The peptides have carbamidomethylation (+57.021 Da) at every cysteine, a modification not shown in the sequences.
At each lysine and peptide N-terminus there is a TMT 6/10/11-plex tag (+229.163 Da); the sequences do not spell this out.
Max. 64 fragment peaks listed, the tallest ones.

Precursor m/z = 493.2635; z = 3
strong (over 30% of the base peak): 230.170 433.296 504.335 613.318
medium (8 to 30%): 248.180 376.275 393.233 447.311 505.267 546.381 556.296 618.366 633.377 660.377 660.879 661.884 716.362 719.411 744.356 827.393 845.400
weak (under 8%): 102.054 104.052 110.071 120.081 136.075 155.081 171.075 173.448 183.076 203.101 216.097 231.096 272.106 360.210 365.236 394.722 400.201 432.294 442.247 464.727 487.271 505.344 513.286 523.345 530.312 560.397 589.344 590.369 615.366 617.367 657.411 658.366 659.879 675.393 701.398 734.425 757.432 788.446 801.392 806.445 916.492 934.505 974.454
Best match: YYGMTEAGK
Probability correct: 0.99
Other candidates: none
Modified residues: only the fixed ones
Chemical formula: C61[13C]8H106N12[15N]2O19S
Calculated mass: 1476.7688 Da
Explained intensity: 61%
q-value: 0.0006
Taxon: Arabidopsis thaliana
Observed mass: 1476.769 Da
Stretches of unproven order: none
Matched peaks:
mz,ion
102.054,Imm-E
104.052,Imm-M
136.075,Imm-Y
203.101,int TE-CO
230.170,tag ion
231.096,int TE
365.236,a1
376.275,y1
393.233,b1
433.296,y2
504.335,y3
556.296,b2
613.318,b3
615.366,y4-H2O
633.377,y4
716.362,a4
734.425,y5
744.356,b4
827.393,b5-H2O
845.400,b5
974.454,b6

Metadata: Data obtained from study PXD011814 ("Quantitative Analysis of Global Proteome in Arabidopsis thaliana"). organism=Arabidopsis thaliana. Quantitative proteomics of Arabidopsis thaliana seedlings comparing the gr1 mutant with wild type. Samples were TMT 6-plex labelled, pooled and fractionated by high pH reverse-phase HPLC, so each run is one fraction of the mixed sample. Recorded for this sample: material: seedling. Proteolysis: trypsin. Acquired on Q Exactive with HCD.